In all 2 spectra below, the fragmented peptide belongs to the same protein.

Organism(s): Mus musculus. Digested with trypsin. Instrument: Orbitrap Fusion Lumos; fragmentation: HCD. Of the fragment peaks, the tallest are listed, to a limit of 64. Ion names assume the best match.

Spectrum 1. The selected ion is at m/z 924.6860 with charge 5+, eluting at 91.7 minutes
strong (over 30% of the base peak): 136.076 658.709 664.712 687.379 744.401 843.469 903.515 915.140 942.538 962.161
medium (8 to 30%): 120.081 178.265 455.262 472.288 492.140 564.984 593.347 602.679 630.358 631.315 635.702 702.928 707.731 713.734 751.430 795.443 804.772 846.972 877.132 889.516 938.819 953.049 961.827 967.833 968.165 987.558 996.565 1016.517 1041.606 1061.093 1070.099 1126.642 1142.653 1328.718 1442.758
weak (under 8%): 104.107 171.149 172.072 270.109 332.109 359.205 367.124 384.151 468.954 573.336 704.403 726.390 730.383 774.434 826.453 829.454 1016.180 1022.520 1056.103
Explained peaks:
y(4): 472.29
y(5): 573.34
y(6): 630.36
y(7): 687.38
y(8): 744.40
y(9): 843.47
y(10): 942.54
y(11): 1041.61
y(12): 1142.65
y(14): 1328.72
y(15): 1442.76
b(7)^2: 702.93
b(7)^3: 468.95
b(10)^2: 846.97
b(10)^3: 564.98
b(11)^2: 903.52
b(11)^3: 602.68
b(12)^2: 953.05
b(12)^3: 635.70
b(13)^2: 996.57
b(13)^3: 664.71
b(14)^2: 1070.10
b(14)^3: 713.73
b(15)^2: 1126.64
b(15)^3: 751.43
b(16)^3: 804.77
b(19)^3: 915.14
b(20)^3: 938.82
b(21)^3: 967.83
y(4)-NH3: 455.26
y(8)-H2O: 726.39
b(8)-NH3^2: 774.43
b(13)-H2O^2: 987.56
b(14)-H2O^2: 1061.09
internal NG: 172.07
internal SED: 332.11
internal C[Carbamidomethyl]SED: 492.14
immonium F: 120.08
immonium Y: 136.08
b(21)^3+i: 968.17
Possible identities:
1) [TMTpro]-RLGK[TMTpro]PEDC[Carbamidomethyl]AGIVSFLC[Carbamidomethyl]SEDASYINGETVVVGGGTPSRL [secure, 99%]

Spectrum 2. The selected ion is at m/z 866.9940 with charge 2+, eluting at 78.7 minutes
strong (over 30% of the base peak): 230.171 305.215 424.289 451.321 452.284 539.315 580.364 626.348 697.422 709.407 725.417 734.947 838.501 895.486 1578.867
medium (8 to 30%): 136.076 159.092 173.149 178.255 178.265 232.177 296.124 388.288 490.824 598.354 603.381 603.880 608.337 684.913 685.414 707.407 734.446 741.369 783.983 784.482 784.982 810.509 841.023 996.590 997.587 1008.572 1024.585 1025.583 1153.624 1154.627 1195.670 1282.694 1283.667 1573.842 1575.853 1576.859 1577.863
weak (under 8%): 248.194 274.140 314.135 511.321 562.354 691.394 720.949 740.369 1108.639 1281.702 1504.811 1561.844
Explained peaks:
y(1): 451.32
y(2): 580.36
y(3): 709.41
y(4): 895.49
y(5): 1008.57
y(8): 1281.70
b(1): 452.28
b(2): 539.32
b(3): 626.35
b(4): 725.42
b(5): 838.50
b(6): 1024.59
b(7): 1153.62
y(2)-H2O: 562.35
y(3)-H2O: 691.39
b(3)-H2O: 608.34
b(4)-H2O: 707.41
a(1): 424.29
a(2): 511.32
a(3): 598.35
a(4): 697.42
a(5): 810.51
a(6): 996.59
internal SSV: 274.14
immonium W: 159.09
intact tag: 305.22
a(6)+i: 997.59
Possible identities:
1) [TMTpro]-FSSVLWEEK[TMTpro] [secure, 99%]

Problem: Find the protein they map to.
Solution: Dehydrogenase/reductase SDR family member 4 (Dhrs4, Q99LB2).

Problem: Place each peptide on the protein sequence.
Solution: FSSVLWEEK (220-228), RLGKPEDCAGIVSFLCSEDASYINGETVVVGGGTPSRL (242-279).

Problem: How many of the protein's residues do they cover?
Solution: 47 of 279 residues; coverage 17%.